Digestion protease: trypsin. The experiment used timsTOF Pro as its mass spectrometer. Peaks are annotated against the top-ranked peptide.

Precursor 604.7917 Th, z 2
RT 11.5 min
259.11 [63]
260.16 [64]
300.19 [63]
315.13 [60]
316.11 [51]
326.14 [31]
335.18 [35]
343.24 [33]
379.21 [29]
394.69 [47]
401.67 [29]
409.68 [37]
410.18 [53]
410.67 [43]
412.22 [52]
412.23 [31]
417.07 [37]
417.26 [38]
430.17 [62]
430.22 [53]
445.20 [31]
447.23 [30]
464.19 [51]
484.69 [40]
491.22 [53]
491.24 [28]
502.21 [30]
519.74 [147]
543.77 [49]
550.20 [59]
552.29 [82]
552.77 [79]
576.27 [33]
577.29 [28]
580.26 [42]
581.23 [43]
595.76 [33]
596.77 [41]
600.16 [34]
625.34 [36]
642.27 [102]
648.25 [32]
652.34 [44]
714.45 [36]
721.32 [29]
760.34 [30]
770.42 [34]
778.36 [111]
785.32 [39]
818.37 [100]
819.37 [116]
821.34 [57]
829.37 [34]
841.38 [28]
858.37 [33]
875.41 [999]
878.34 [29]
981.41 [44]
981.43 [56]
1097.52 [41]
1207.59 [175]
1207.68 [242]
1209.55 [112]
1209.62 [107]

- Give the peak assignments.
  412.22 -> internal-PSNI, 464.19 -> y4, 519.74 -> y9++, 577.29 -> y5, 642.27 -> internal-PSNIDD, 778.36 -> y7, 875.41 -> y8

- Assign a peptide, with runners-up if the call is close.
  {"LGYPSNIDDSK": "very high, 99%"}

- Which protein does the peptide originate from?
  Transcription factor PDR1 (PDR1, P12383), residues 541 to 551.

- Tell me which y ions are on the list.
  y4, y5, y7, y8 and y9.